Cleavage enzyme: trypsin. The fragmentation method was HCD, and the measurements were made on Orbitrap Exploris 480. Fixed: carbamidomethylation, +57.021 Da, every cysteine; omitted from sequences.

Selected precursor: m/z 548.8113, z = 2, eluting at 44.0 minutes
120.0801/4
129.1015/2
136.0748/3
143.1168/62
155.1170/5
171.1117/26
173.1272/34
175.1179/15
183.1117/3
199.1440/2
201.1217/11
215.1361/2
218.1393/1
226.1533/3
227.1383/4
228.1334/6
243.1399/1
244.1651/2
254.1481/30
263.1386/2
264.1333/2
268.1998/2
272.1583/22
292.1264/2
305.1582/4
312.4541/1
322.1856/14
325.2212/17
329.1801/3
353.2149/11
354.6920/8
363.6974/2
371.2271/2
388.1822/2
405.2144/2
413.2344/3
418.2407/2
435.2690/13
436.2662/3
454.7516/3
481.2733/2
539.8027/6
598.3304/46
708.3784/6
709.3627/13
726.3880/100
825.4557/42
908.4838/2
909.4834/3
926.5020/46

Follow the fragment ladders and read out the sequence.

Precursor: m/z 548.8113; charge: 2+; neutral mass: 1095.608 Da.

y series from the C-terminal end, starting value H2O + H+ (19.018):
y1 175.1179: +156.1001 = R
y2 322.1856: +147.0677 = F
y3 435.2690: +113.0834 = L/I
y4 598.3304: +163.0614 = Y
y5 726.3880: +128.0576 = Q
y6 825.4557: +99.0677 = V
y7 926.5020: +101.0463 = T
From the final y ion to the full peptide (MH+): 170.11 = maybe A + V, or G + L/I; order not shown

With a proton (1.007) as the starting point, the b ladder from the N-terminus reads:
b2 171.1117: +170.1044 = maybe A + V, or G + L/I; order not shown
b3 272.1583: +101.0466 = T
b4 371.2271: +99.0688 = V

Reading, N- to C-terminus: [gap 170.1044]TVQYLFR (unresolved stretches are given as masses). L stands for leucine or isoleucine, which have the same mass.

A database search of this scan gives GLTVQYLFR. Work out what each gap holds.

GL weighs 170.106, for the gap of 170.1044.
Peptide mass: 1095.608 Da (calculated).

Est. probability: 99%
Explained peaks: y5 (726.39) | a2 (143.12) | y7 (926.50) | y4 (598.33) | y6 (825.46) | int TV-CO (173.13) | b3-H2O (254.15) | b2 (171.11) | b3 (272.16) | y1 (175.12) | y2 (322.19) | y3 (435.27) | y5-NH3 (709.36) | int TV (201.12) | b4-H2O (353.21) | int VQ (228.13) | p-H2O++ (539.80) | immonium F (120.08) | y2-NH3 (305.16) | int TVQ (329.18) | int TV-H2O (183.11) | immonium Y (136.07) | y6++ (413.23) | y7-H2O++ (454.75) | y7-NH3 (909.48) | y5++ (363.70) | b4 (371.23) | b5-H2O (481.27) | int QY-CO (264.13) | y3-NH3 (418.24) | int QY (292.13) | int LT (215.14) | a3 (244.17)